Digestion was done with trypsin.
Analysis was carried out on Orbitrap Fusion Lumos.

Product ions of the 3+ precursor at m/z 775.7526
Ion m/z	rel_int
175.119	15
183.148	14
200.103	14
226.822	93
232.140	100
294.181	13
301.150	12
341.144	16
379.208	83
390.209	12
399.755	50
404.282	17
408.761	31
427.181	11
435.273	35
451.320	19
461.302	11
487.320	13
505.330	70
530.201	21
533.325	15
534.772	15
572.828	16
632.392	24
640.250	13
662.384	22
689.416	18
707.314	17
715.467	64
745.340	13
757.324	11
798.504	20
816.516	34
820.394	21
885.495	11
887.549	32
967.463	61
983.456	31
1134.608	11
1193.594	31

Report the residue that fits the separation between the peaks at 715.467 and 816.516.
The interval measures 101.049 and matches threonine (T), residue mass 101.048.

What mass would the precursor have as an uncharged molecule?
2324.236 Da, calculated as (m/z − 1.00728) × 3.

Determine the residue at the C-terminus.
The residue is arginine (R).

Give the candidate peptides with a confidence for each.
(+304.21)-VTPLTAQETLPLVQC(+47.98)FGR - strong, 90%

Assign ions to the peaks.
- y1, 175.119
- int(AQ), 200.103
- y2, 232.140
- int(TAQ), 301.150
- y3, 379.208
- b1, 404.282
- b2-H2O, 487.320
- b2, 505.330
- y4, 530.201
- b4, 715.467
- y6, 757.324
- b5-H2O, 798.504
- b5, 816.516
- b6, 887.549
- y8, 967.463

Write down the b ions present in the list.
b1, b2, b4, b5 and b6.

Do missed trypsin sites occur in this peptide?
No, none.

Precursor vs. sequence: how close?
We calculate m/z 775.7530, so the error is -0.5 ppm.